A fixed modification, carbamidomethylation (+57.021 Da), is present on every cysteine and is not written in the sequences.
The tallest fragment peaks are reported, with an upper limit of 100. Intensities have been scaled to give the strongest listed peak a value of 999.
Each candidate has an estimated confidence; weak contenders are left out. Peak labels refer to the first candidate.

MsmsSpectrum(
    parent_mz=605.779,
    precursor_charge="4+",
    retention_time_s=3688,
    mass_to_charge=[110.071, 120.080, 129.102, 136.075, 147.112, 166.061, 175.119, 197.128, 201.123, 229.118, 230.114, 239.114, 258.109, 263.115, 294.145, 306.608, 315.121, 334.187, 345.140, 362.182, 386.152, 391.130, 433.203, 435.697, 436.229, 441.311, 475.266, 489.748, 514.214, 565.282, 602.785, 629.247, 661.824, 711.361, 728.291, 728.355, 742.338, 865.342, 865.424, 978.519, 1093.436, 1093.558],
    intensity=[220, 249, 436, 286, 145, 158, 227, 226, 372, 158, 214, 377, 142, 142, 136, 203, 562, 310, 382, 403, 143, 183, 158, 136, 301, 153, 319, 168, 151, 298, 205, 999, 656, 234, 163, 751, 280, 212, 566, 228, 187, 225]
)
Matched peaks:
175.119: y(1)
436.229: y(3)
565.282: y(4)
728.355: y(5)
433.203: y(6)^2+
489.748: y(7)^2+
661.824: y(10)^2+
711.361: y(11)^2+
239.114: b(2)
386.152: b(3)
514.214: b(4)
629.247: b(5)
315.121: b(5)^2+
435.697: b(7)^2+
602.785: y(9)-NH3^2+
306.608: b(5)-NH3^2+
345.140: internal TQD
391.130: internal M(+15.99)QD
110.071: Imm-H
120.080: Imm-F
136.075: Imm-Y
Call: THM(+15.99)QDLQEVTQDLHYENFR (99%)
Modifications: oxidation on M3
Elemental formula: C103H154N30O36S
Monoisotopic mass: 2419.0863 Da
Source protein: Septin-2 (SEPTIN2, Q15019)
Protein positions: 282-300
Species: Homo sapiens
Neutral mass: 2419.087 Da

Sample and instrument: Sample species: Homo sapiens. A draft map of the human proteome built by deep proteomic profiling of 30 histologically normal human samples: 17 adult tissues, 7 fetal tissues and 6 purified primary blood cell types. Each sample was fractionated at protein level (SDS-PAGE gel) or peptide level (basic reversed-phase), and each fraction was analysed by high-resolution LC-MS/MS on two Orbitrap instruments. Recorded for this sample: clinical group: histologically normal; time: adult; material: frontal cortex; extract: basic reversed-phase peptide fractionation; method: basic reversed-phase fractionation, LTQ Orbitrap Elite; fraction: 19. Spectra were acquired by HCD fragmentation.